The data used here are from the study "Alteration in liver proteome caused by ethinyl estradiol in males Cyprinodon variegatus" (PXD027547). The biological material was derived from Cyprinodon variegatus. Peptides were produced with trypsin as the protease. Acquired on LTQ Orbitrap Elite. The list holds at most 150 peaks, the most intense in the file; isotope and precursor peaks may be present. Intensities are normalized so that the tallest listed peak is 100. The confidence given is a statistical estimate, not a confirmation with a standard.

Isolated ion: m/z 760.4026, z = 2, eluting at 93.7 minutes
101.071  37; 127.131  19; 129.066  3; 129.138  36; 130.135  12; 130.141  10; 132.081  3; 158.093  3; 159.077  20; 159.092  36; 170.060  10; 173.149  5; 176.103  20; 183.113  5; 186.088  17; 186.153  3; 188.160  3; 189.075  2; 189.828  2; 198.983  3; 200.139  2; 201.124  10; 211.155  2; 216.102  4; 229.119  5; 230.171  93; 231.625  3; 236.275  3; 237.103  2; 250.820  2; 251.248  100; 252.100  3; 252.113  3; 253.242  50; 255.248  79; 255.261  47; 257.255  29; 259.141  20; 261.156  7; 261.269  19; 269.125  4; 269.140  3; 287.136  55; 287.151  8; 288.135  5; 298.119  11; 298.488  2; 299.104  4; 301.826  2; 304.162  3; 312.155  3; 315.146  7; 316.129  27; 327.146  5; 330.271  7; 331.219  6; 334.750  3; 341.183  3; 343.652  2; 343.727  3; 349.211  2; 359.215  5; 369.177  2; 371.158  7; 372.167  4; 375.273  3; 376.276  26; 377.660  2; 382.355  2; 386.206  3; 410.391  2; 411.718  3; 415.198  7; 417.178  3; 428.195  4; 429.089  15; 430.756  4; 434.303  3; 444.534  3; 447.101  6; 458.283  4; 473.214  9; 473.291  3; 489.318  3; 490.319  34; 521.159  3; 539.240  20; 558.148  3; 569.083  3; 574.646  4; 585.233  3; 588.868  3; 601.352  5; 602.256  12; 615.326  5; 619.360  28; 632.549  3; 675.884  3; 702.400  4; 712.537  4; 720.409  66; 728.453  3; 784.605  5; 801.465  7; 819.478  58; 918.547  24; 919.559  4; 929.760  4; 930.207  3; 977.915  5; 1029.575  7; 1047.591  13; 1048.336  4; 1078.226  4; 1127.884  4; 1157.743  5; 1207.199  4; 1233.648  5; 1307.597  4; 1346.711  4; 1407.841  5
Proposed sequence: TGQWEVVTENK(tmt)
ID confidence: confident, 99%
PTMs: a TMT 6/10/11-plex tag on K11
Elemental formula: C64[13C]4H107N16[15N]O22
Intensity explained: 47%
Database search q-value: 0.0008
Observed mass: 1518.791 Da
Order not fixed by the main ion series: T1-G2
What each peak is:
- Q immonium, 101.07
- reporter ion, 127.13
- reporter ion, 129.14
- reporter ion, 130.14
- reporter ion, 130.14
- b2, 159.08
- W immonium, 159.09
- intact tag, 230.17
- a3, 259.14
- b3-H2O, 269.13
- b3, 287.14
- internal GQW, 372.17
- y1, 376.28
- internal WEV, 415.20
- b4, 473.21
- y2-NH3, 473.29
- y2, 490.32
- b5-NH3, 585.23
- y3-H2O, 601.35
- b5, 602.26
- y3, 619.36
- y4-H2O, 702.40
- y4, 720.41
- y5-H2O, 801.47
- y5, 819.48
- y6, 918.55
- y7-H2O, 1029.58
- y7, 1047.59